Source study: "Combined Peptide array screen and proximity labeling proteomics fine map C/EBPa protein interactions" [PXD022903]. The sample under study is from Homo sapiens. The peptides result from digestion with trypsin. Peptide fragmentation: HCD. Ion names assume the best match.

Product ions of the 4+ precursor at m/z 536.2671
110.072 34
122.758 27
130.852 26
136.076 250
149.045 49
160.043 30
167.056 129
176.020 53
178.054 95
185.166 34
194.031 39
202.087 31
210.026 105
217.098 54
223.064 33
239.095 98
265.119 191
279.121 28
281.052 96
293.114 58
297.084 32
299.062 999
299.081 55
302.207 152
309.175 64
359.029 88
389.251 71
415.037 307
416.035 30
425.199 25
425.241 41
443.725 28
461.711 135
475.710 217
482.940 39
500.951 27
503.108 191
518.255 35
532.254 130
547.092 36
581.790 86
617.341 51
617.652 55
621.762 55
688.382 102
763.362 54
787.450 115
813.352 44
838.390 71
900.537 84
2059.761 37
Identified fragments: 110.072 -> immonium H; 136.076 -> immonium Y; 265.119 -> a2+; 293.114 -> b2+; 309.175 -> y5++; 389.251 -> y3+; 617.341 -> y5+; 621.762 -> b9++; 688.382 -> y6+; 763.362 -> b12++; 787.450 -> y7+; 813.352 -> internal-PERDEW; 900.537 -> y8+
Best match: YEPERDEWHLVAPMLTR
Chance of being right: 90%
Other possibilities: none found
Precursor mass error: +1.3 ppm | Intensity explained: 24% | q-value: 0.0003 | Protein: Kelch-like ECH-associated protein 1 (KEAP1, Q14145) | Taxon: Homo sapiens | Precursor neutral mass: 2141.039 Da